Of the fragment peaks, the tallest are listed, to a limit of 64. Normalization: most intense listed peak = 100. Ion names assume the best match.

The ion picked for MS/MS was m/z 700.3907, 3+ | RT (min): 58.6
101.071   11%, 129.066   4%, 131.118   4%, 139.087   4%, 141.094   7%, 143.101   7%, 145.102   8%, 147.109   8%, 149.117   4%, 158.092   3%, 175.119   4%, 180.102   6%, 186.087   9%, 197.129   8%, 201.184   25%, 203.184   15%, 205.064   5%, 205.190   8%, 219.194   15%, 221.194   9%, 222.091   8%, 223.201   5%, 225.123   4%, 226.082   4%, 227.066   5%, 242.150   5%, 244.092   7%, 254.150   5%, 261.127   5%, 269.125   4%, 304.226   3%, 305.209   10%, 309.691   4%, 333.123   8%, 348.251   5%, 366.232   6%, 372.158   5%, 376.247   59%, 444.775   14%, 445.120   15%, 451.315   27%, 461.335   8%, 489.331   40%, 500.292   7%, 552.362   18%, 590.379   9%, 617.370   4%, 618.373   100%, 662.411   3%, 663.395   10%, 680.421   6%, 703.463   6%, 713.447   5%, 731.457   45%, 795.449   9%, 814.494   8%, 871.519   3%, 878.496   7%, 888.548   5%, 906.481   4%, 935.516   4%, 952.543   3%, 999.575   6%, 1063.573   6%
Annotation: 451.315 [y1], 552.362 [y2], 680.421 [y3], 795.449 [y4], 376.247 [b1], 489.331 [b2], 618.373 [b3], 731.457 [b4], 878.496 [b5], 935.516 [b6], 1063.573 [b7], 662.411 [y3-18], 663.395 [y3-17], 906.481 [y5-17], 713.447 [b4-18], 814.494 [b5-64], 871.519 [b6-64], 999.575 [b7-64], 348.251 [a1], 461.335 [a2], 590.379 [a3], 703.463 [a4], 158.092 [GQ-28 internal], 186.087 [GQ internal], 205.064 [M[Oxidation]G internal], 242.150 [QL internal], 244.092 [QD internal], 261.127 [LM[Oxidation] internal], 333.123 [M[Oxidation]GQ internal], 101.071 [imm. Q], 305.209 [whole tag]
Ranked matches:
  [iTRAQ8plex]-ALELM[Oxidation]GQLQDQTK[iTRAQ8plex] (firm)
Monoisotopic mass: 2098.1554 Da; Explained intensity: 66%; Measured neutral mass: 2098.150 Da; Order taken from the database: L8-Q9

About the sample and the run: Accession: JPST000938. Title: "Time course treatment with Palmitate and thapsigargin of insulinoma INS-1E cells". The sample material stems from Rattus rattus. The protease here was trypsin. Peptides were fragmented with HCD and the spectra were recorded on LTQ Orbitrap Velos.